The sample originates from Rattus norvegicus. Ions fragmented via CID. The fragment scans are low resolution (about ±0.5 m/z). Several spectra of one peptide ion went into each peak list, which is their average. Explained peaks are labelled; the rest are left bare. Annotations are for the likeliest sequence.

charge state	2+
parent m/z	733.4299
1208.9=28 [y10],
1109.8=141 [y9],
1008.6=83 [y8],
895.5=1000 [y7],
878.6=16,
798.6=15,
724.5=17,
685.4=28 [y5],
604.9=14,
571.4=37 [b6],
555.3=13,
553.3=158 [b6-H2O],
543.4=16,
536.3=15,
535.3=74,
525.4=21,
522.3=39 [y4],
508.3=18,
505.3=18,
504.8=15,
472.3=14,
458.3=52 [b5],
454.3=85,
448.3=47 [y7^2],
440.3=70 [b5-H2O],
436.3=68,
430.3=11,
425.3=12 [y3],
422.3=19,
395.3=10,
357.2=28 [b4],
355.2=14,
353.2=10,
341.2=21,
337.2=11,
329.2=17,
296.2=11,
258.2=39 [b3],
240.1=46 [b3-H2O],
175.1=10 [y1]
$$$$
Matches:
1. GTVVTIPIYPLHR 99%
Chemical formula: C69H112N18O17
Monoisotopic mass: 1464.8453 Da
Bond coverage: 8 of 12
Protein: Cytochrome P450 3A18 (Cyp3a18, Q64581)
Protein positions: 391-403
Residues the ladder does not order: G1-V3, P7-I8, L11-H12